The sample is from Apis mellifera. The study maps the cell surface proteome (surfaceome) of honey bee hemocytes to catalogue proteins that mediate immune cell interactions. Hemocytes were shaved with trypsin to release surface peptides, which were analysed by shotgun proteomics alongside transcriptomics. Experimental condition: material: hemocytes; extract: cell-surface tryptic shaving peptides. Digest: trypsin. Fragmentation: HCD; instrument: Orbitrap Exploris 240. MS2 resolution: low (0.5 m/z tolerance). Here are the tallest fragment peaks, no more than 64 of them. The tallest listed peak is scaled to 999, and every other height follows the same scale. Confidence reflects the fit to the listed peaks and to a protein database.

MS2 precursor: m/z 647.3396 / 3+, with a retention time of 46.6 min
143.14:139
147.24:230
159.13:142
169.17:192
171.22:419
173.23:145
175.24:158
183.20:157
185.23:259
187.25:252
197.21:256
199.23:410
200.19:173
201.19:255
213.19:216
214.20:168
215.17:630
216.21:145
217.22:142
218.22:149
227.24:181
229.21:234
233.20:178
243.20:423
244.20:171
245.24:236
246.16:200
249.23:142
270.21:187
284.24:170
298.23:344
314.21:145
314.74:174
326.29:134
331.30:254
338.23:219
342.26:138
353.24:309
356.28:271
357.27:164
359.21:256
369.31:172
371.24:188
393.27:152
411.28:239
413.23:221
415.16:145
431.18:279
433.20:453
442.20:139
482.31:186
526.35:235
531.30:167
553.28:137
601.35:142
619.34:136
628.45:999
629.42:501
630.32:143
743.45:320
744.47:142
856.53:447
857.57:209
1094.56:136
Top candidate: EIIMNPDGTIIDPAELAK (confidence 99%)
Theoretical neutral mass: 1938.9972 Da; Precursor mass error: -0.1 ppm; Matched intensity: 37%; Bond coverage: 10 of 17; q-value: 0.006; Protein: Uncharacterized protein LOC725061 (LOC725061, A0A7M7LKI9); Residues: 751-768; Species: Apis mellifera; Neutral mass: 1938.997 Da
Peak annotations: 147.24 (y1), 218.22 (y2), 331.30 (y3), 531.30 (y5), 628.45 (y6), 314.74 (y6^2), 743.45 (y7), 856.53 (y8), 243.20 (b2), 356.28 (b3), 601.35 (b5), 201.19 (y2-17), 338.23 (b3-18), 215.17 (a2), 629.42 (y6 iso1), 744.47 (y7 iso1), 857.57 (y8 iso1)